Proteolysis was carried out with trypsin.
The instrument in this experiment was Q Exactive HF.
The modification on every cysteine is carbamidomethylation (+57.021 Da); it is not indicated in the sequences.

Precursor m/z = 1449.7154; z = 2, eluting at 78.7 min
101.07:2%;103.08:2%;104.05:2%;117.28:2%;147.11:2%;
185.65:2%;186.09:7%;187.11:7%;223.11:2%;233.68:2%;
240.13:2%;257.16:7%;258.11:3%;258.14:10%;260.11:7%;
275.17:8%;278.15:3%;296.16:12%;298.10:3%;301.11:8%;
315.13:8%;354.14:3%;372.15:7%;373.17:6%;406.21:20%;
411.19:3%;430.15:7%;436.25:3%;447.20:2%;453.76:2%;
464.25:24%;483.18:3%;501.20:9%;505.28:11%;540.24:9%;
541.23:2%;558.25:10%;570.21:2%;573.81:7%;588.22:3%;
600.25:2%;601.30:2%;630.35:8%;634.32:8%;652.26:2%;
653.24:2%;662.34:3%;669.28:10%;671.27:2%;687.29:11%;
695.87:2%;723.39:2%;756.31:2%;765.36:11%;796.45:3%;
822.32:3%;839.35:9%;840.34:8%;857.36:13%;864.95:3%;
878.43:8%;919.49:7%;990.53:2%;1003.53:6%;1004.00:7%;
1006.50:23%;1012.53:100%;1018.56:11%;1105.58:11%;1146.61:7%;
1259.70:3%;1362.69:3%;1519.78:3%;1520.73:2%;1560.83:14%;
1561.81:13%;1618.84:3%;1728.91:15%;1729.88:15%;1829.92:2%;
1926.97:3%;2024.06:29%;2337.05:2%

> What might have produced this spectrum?
SVADGQESTPPTPAPTSGIVGALMEVMQK [confident]

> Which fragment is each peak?
y20^2 1012.53; y20 2024.06; PPTPA internal 464.25; y9 1006.50; y3 406.21; y17 1728.91; y15 1560.83; b9-18 857.36; TPP internal 296.16; b7 687.29; y10 1105.58; y4 505.28; y6 765.36; b7-18 669.28; b6 558.25; b3 258.14; b6-18 540.24; GQE internal 315.13; y5 634.32; DGQ internal 301.11; y7 878.43; y2 275.17; GQ internal 186.09; ADGQ internal 372.15; y20-17^2 1004.00; y2-18 257.16; MQ internal 260.11; DGQE internal 430.15; b2 187.11; b4 373.17; y20-18^2 1003.53; QE internal 258.11; TPP-18 internal 278.15; y13 1362.69; y19 1926.97; y17^2 864.95; imm(Q) 101.07; y1 147.11; y14-18^2 723.39; y18 1829.92; b8-18 756.31; b6-17 541.23; imm(M) 104.05; b3-18 240.13

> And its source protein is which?
Actin nucleation-promoting factor WASL (WASL, O00401), residues 449 to 477.

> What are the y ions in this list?
y1, y2, y3, y4, y5, y6, y7, y9, y10, y13, y15, y17, y18, y19 and y20.

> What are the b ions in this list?
b2, b3, b4, b6 and b7.

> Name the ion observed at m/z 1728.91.
Peak m/z 1728.91 -> y17: the last 17 residues (PAPTSGIVGALMEVMQK), charge 1+.